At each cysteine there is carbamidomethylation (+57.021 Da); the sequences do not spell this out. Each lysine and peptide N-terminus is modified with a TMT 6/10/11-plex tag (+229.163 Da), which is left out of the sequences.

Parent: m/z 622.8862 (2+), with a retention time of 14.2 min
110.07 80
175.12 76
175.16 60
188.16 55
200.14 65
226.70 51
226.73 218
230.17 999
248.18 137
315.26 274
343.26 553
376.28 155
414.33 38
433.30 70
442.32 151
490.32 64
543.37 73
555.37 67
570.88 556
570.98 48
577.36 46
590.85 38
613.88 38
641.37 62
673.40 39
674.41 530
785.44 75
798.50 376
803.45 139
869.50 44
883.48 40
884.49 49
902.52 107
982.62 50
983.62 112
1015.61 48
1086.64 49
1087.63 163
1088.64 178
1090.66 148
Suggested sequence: LVEPSGGK
Certainty: 90%
Next best: nothing close
Modifications: only the fixed ones | Molecular formula: C50[13C]8H99N11[15N]2O16 | Monoisotopic mass: 1243.7542 Da | Precursor error: +2.9 ppm | Explained intensity: 55% | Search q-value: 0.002 | Precursor neutral mass: 1243.758 Da
Fragment matches: 230.17 is whole tag; 315.26 is a1+; 343.26 is b1+; 376.28 is y1+; 414.33 is a2+; 433.30 is y2+; 442.32 is b2+; 490.32 is y3+; 543.37 is a3+; 577.36 is y4+; 613.88 is p-H2O++; 674.41 is y5+; 785.44 is y6-H2O+; 803.45 is y6+; 869.50 is b7+; 902.52 is y7+

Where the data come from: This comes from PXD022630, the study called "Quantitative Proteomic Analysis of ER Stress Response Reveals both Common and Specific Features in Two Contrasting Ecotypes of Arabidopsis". The analysed material came from Arabidopsis thaliana. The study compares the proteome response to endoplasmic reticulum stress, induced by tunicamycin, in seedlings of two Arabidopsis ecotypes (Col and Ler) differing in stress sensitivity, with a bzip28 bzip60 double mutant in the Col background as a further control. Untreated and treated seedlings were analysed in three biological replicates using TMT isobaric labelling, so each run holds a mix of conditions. The sample: material: whole seedlings. Proteolysis was carried out with trypsin. MS/MS on Q Exactive, fragmentation by HCD.